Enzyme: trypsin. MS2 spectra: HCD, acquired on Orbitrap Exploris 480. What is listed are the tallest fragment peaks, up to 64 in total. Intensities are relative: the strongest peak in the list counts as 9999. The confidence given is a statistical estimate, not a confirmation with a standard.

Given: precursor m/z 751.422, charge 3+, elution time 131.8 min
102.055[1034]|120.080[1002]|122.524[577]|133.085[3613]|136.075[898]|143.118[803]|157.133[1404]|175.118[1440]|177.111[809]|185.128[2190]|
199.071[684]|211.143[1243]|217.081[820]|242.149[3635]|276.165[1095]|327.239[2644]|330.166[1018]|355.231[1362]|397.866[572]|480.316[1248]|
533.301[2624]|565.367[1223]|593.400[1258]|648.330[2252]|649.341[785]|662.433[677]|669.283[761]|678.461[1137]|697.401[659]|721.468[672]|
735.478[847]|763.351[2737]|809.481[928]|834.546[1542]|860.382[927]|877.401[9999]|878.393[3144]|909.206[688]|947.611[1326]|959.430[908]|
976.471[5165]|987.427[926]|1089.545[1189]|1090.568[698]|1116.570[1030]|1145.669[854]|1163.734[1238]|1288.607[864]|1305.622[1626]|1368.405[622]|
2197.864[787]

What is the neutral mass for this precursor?
First m/z − 1.00728, then × 3: 2251.244 Da.

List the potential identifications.
LAGLPLIGVISELVNDDGTVTR (99%)

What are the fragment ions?
877.401 y8, 976.471 y9, 242.149 b3, 763.351 y7, 327.239 a4, 533.301 y5, 648.330 y6, 185.128 b2, 1305.622 y12, 834.546 b9, 175.118 y1, 157.133 a2, 355.231 b4, 947.611 b10, 593.400 internal PLIGVI, 480.316 internal PLIGV, 211.143 internal LP, 565.367 b6, 1089.545 y10, 678.461 b7, 276.165 y2, 102.055 imm. E, 330.166 internal ISE, 860.382 y8-17, 959.430 y9-17, 1288.607 y12-17, 735.478 b8, 217.081 internal SE, 199.071 internal SE-18

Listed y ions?
y1, y2, y5, y6, y7, y8, y9, y10 and y12.

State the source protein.
3,4-dihydroxy-2-butanone 4-phosphate synthase (ribA, Q1MKK2, Rhizobium johnstonii), residues 155 to 176; it is shared, with other genes numbering 2.